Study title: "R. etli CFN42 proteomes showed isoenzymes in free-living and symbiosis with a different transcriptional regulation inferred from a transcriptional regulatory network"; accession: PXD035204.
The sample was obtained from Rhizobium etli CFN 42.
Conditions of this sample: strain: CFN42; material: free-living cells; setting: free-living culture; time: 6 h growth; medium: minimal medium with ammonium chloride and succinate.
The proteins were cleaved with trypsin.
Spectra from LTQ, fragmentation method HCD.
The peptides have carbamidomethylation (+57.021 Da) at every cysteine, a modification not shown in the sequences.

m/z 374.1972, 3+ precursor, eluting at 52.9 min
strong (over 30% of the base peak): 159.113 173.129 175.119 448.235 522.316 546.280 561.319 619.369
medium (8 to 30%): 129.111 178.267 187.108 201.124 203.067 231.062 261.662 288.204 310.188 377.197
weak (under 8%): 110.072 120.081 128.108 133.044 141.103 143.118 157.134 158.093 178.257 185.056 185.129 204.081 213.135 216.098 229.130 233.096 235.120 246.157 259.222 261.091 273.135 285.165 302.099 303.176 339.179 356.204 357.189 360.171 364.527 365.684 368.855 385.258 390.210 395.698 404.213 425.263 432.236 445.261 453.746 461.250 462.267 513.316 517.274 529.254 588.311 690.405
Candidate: SLDDAPPHIR (secure)
Modified residues: none | Error: +2.2 ppm | Backbone bonds with an ion: 8 of 9 | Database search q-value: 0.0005 | From protein: tRNA and rRNA cytosine-C5-methylase (RNA methyltransferase) protein (sun, Q2KDF9) | Position in protein: 114-123 | Species: Rhizobium etli | Precursor neutral mass: 1119.570 Da
Assigned peaks:
175.119  y1
288.204  y2
425.263  y3
213.135  y3^2
522.316  y4
261.662  y4^2
619.369  y5
310.188  y5^2
690.405  y6
517.274  y9^2
201.124  b2
158.093  y1-NH3
173.129  a2
203.067  int(DD-CO)
231.062  int(DD)
235.120  int(PH)
302.099  int(DDA)
110.072  immonium H